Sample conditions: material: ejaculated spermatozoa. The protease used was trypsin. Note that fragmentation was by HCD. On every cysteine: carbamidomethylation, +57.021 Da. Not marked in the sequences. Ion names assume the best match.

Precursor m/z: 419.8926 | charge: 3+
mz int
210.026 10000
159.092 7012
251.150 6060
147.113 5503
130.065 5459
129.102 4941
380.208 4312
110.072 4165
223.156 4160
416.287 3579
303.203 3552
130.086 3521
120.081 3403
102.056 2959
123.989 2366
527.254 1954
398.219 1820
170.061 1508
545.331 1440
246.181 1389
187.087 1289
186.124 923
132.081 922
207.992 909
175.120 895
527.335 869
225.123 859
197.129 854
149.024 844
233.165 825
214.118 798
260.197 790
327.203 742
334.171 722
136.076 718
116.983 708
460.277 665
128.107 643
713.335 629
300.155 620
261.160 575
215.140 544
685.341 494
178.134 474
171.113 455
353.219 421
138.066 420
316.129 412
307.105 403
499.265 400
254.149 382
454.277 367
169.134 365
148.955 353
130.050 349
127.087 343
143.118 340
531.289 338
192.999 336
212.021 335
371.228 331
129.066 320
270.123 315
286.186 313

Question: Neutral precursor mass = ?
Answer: The calculation (m/z − 1.00728) × 3 returns 1256.656 Da.

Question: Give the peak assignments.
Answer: 147.113 y(1) | 246.181 y(2) | 303.203 y(3) | 416.287 y(4) | 545.331 y(5) | 251.150 b(2) | 398.219 b(3) | 713.335 b(5) | 129.102 y(1)-H2O | 130.086 y(1)-NH3 | 380.208 b(3)-H2O | 223.156 a(2) | 143.118 LG-CO internal | 171.113 LG internal | 233.165 LF-CO internal | 261.160 LF internal | 300.155 ELG internal | 316.129 EW internal | 102.056 immonium E | 110.072 immonium H | 120.081 immonium F | 159.092 immonium W

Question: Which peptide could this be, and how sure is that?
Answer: HLFEWELGVK
Posterior probability: 99%

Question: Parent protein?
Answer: Actin-related protein T2 (ACTRT2, Q8TDY3), residues 92 to 101.